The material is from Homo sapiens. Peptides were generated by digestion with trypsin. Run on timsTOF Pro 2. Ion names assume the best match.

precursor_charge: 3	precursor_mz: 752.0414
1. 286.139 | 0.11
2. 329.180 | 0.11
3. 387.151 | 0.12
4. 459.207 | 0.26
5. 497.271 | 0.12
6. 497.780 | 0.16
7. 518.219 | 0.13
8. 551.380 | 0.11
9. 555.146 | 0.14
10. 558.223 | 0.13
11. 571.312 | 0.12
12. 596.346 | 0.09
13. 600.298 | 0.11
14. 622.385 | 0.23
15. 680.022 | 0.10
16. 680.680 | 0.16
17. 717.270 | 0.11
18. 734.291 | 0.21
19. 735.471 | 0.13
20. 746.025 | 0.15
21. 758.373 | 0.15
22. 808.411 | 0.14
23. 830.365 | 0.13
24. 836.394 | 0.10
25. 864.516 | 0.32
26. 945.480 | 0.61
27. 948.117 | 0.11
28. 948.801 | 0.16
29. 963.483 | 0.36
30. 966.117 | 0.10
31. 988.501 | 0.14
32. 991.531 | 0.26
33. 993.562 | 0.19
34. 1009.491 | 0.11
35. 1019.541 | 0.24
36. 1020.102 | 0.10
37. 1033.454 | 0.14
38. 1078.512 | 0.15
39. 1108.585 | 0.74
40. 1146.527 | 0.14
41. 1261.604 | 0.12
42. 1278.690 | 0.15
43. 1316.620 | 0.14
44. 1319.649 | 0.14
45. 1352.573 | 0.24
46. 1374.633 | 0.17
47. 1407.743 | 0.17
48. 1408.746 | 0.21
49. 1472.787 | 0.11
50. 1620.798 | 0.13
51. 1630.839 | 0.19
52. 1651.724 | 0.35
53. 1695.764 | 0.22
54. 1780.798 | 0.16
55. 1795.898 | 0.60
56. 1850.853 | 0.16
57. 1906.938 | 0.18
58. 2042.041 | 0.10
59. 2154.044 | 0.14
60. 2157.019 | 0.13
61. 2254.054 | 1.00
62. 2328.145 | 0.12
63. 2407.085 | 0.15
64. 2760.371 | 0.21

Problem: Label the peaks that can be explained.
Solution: 622.385 is y5; 735.471 is y6; 864.516 is y7; 993.562 is y8; 1108.585 is y9; 1278.690 is y11; 1407.743 is y12; 1795.898 is y15; 1019.541 is y17^2; 459.207 is b4; 734.291 is b6; 1033.454 is b9; 1146.527 is b10; 1630.839 is y14-18; 1906.938 is y16-18; 717.270 is b6-17; 830.365 is b7-17; 286.139 is internal-GLN[+0.9840]; 1408.746 is y12 M+1

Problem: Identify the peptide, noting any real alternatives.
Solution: TDLEM[+15.9949]QIEGLN[+0.9840]EELAYLKK (99%)

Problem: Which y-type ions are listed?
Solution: y5, y6, y7, y8, y9, y11, y12, y15 and y17.

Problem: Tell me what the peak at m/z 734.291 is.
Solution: What appears at m/z 734.291 is b6, namely the first 6 residues (TDLEMQ), charge 1+.